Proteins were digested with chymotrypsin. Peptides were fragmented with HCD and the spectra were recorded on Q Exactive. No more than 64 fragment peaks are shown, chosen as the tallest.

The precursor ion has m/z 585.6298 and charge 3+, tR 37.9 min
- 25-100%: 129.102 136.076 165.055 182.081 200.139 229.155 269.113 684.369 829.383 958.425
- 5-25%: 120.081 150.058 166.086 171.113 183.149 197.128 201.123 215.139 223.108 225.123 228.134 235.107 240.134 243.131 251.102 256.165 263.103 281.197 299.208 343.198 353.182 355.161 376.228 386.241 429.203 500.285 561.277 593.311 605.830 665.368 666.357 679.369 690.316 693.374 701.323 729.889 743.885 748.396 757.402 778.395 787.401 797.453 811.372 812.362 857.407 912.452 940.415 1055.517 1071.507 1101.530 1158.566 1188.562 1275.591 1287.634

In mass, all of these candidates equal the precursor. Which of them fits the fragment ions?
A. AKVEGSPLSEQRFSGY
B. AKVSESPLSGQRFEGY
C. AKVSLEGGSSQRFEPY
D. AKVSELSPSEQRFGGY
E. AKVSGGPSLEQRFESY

Answer: E, AKVSGGPSLEQRFESY. Matched fragment ions of the b and y series: 4 for A, 5 for B, 6 for C, 5 for D and 16 for E.

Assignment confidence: very strong
Matched peaks: y(1) = 182.081, Imm-Y = 136.076, y(2) = 269.113, y(6) = 829.383, y(7) = 958.425, b(2) = 200.139, b(8) = 684.369, b(14)^2 = 743.885, b(8)-18 = 666.357, internal-LE-28 = 215.139, b(6) = 500.285, b(9) = 797.453, Imm-F = 120.081, b(15)^2 = 787.401, b(3) = 299.208, y(7)-18 = 940.415, y(5) = 701.323, b(12)^2 = 605.830, b(15)-18^2 = 778.395, b(3)-18 = 281.197, y(6)-18 = 811.372, y(2)-18 = 251.102, y(6)-17 = 812.362, y(8) = 1071.507, internal-EQRF = 561.277, internal-SL = 201.123, b(13)^2 = 679.369, internal-LE-18 = 225.123, b(4) = 386.241, internal-LE = 243.131